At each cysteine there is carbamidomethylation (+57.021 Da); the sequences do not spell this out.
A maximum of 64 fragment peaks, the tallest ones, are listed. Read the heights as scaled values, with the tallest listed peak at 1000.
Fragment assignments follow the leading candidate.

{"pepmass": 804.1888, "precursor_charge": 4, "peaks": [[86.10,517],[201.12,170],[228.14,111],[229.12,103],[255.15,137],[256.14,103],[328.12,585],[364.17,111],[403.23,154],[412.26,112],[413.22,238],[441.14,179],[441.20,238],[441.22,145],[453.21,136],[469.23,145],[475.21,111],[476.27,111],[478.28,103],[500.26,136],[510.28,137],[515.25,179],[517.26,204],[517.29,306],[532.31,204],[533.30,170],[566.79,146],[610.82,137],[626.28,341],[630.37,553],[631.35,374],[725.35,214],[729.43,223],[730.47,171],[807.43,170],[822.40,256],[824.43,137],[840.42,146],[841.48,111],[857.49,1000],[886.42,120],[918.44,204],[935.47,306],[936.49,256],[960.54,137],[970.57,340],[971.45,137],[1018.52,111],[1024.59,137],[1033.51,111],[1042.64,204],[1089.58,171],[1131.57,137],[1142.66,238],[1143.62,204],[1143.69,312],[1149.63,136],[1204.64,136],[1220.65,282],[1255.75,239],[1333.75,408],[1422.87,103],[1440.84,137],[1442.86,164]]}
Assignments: 86.10 imm(L/I), 328.12 internal PDD, 403.23 y(3), 412.26 internal LGQL, 500.26 y(4)-17, 517.26 y(4), 566.79 b(10)-17^2, 610.82 b(11)^2, 626.28 internal PDDLGQ, 630.37 y(5), 729.43 y(6), 822.40 b(15)-17^2, 857.49 y(7), 918.44 b(8)-17, 935.47 b(8), 970.57 y(8), 1024.59 y(9)-17, 1131.57 b(10)-18, 1142.66 y(10), 1220.65 b(11), 1255.75 y(11), 1440.84 y(13)
Match: VLDLHDNQLTALPDDLGQLTALQVLNVER [fairly high]
Elemental formula: C140H233N39O47; Precursor mass error: +6.8 ppm; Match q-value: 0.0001; Protein match: E3 ubiquitin-protein ligase LRSAM1 (LRSAM1, Q6UWE0); Residues: 85-113; Taxon: Homo sapiens; Stretches of unproven order: V1-Q8, L9-A11, L12-L16, G17-Q18, T20-A21, V27-R29

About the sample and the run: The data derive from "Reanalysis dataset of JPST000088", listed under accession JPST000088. Sample origin: Homo sapiens. Human dermal fibroblast proteome digested, analysed without prefractionation on a two-meter-long monolithic silica C18 capillary column coupled to a TripleTOF 5600; searched with ProteinPilot, X!Tandem and Comet at 1% FDR. Proteins were cut into peptides with trypsin. The peptides were measured on TripleTOF 5600.